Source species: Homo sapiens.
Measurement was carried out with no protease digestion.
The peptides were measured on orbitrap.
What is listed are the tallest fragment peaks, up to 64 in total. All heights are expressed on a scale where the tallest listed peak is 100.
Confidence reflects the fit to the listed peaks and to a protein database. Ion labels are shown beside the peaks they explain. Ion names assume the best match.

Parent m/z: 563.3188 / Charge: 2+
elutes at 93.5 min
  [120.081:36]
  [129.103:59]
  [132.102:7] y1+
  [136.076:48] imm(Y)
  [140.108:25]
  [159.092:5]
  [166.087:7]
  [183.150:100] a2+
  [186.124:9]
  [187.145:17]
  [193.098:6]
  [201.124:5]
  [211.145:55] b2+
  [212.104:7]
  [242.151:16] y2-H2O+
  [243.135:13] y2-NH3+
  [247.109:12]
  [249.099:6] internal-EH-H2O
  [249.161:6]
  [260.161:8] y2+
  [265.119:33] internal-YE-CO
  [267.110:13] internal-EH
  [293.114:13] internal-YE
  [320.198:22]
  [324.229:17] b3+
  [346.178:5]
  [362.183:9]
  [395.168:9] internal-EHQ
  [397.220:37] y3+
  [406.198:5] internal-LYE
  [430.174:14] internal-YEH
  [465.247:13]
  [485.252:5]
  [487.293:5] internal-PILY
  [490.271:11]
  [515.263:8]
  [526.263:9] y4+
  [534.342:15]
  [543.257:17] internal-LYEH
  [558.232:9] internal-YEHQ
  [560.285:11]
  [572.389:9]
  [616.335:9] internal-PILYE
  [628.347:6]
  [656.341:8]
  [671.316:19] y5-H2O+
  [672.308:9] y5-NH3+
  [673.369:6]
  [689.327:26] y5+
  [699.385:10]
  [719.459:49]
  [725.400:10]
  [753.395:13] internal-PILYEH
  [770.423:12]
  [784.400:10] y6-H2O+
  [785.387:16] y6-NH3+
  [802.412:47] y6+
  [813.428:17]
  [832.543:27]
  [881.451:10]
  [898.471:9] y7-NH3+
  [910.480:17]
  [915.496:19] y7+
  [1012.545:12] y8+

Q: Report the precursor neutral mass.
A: 1124.623 Da, where the mass equals 2 times (m/z − 1.00728).

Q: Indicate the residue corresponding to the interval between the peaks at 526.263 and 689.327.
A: With a residue mass of 163.063, tyrosine (Y) matches the gap of 163.064.

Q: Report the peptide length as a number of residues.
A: Its length is 9 residues.

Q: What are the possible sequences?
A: IPILYEHQL, near certain

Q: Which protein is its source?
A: Protein PRRC2C (PRRC2C, Q9Y520), residues 2519 to 2527.

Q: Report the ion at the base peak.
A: Assignment for m/z 183.150: a2+, i.e. the first 2 residues (IP), charge 1+, minus CO.

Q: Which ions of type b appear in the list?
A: b2 and b3.